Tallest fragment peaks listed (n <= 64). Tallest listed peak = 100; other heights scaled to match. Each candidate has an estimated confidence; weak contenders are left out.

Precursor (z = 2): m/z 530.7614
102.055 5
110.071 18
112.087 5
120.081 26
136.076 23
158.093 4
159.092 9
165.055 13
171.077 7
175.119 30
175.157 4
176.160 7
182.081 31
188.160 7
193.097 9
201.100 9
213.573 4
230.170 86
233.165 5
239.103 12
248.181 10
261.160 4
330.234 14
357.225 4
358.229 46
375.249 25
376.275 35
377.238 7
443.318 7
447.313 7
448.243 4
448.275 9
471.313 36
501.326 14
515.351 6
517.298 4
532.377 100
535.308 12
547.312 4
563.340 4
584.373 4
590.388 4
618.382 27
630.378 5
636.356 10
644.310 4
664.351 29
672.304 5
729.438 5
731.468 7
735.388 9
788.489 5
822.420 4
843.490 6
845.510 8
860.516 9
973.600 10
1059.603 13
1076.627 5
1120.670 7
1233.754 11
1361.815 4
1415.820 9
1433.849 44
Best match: [+229.1629]-FASEASGY (confidence 0.99)
Modifications: a TMT 6/10/11-plex tag on the N-terminus | Intensity explained: 29% | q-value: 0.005 | Organism: Homo sapiens | Cleavage: one end was not made by the enzyme | Order not shown by the fragments: none
Fragment matches: Imm-E at 102.055; Imm-F at 120.081; Imm-Y at 136.076; y1 at 182.081; whole tag at 230.170; y2 at 239.103; b1 at 377.238; b2 at 448.275; b3-18 at 517.298; b3 at 535.308; a4 at 636.356; b4 at 664.351; b5 at 735.388; b6 at 822.420

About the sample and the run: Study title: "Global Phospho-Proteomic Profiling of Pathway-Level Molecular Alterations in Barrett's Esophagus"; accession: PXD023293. Sample source (organism): Homo sapiens. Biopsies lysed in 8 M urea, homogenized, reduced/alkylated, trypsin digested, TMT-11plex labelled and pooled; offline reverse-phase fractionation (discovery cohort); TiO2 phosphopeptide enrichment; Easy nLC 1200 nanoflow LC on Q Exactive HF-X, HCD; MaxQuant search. Sample conditions: material: esophageal biopsy; multiplexed: Barrett's esophagus, paired adjacent normal and non-Barrett's control biopsies. enzyme=trypsin. For these measurements the instrument was Q Exactive HF-X. Fragment peaks have been charge-reduced to 1+ wherever their charge could be determined.